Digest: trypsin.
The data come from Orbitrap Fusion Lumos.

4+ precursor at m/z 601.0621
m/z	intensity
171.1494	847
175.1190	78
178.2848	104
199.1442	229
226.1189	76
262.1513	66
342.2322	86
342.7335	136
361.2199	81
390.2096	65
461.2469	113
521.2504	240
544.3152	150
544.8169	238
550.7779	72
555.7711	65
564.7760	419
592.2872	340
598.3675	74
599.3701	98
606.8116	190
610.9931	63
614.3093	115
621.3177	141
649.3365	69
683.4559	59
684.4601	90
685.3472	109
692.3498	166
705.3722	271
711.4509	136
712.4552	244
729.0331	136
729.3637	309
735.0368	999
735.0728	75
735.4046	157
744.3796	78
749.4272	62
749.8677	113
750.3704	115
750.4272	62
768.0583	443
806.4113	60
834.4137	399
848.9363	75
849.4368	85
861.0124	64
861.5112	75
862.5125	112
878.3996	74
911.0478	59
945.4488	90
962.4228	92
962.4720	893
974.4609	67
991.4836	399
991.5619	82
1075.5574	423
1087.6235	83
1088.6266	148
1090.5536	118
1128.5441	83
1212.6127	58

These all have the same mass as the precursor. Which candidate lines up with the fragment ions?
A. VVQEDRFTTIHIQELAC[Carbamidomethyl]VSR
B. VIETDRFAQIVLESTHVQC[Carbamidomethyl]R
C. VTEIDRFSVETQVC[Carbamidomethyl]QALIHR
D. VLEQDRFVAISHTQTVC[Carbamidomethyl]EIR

The answer is A.

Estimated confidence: very strong
Ions assigned: 175.1190 [y1], 262.1513 [y2], 361.2199 [y3], 521.2504 [y4], 592.2872 [y5], 705.3722 [y6], 834.4137 [y7], 962.4720 [y8], 1075.5574 [y9], 1212.6127 [y10], 606.8116 [y10^2+], 610.9931 [y15^3+], 649.3365 [y16^3+], 692.3498 [y17^3+], 735.0368 [y18^3+], 768.0583 [y19^3+], 199.1442 [b2], 848.9363 [b14^2+], 945.4488 [y8-17], 171.1494 [a2], 849.4368 [b14^2+ isotope]